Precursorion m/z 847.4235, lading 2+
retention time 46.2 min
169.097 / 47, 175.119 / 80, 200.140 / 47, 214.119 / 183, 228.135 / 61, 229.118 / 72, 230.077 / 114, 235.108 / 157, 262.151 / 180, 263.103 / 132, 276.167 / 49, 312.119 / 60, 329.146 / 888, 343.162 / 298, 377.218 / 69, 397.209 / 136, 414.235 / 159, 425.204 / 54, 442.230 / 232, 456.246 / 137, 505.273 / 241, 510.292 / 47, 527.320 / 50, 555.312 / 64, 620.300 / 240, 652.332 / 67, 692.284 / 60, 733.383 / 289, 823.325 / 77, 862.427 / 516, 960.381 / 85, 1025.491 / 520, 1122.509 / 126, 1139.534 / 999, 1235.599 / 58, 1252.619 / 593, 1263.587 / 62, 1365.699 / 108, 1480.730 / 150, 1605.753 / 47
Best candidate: VNDLLNYEIDQTTR
Assignment confidence: 99%
Modified residues: none | Theoretical neutral mass: 1692.8319 Da | Backbone bonds with an ion: 12 of 13 | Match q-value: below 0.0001 | Source protein: Riboflavin synthase (plu3812, Q7N0R9) | Protein positions: 177-190 | Protein's organism: Photorhabdus laumondii | Observed mass: 1692.832 Da | Stretches of unproven order: V1-N2
Marked peaks: 175.119 [y1], 200.140 [int(LN-CO)], 214.119 [b2], 228.135 [int(LN)], 229.118 [int(DL)], 230.077 [int(ND)], 276.167 [y2], 312.119 [b3-NH3], 329.146 [b3], 343.162 [int(NDL)], 377.218 [y3], 414.235 [a4], 425.204 [b4-NH3], 442.230 [b4], 456.246 [int(NDLL)], 505.273 [y4], 527.320 [a5], 555.312 [b5], 620.300 [y5], 652.332 [b6-NH3], 733.383 [y6], 862.427 [y7], 1025.491 [y8], 1122.509 [y9-NH3], 1139.534 [y9], 1235.599 [y10-NH3], 1252.619 [y10], 1365.699 [y11], 1480.730 [y12]

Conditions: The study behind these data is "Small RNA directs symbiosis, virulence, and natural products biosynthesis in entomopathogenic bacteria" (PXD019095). The sample was sourced from Photorhabdus laumondii. Enzyme: trypsin. Acquisition was done on Q Exactive.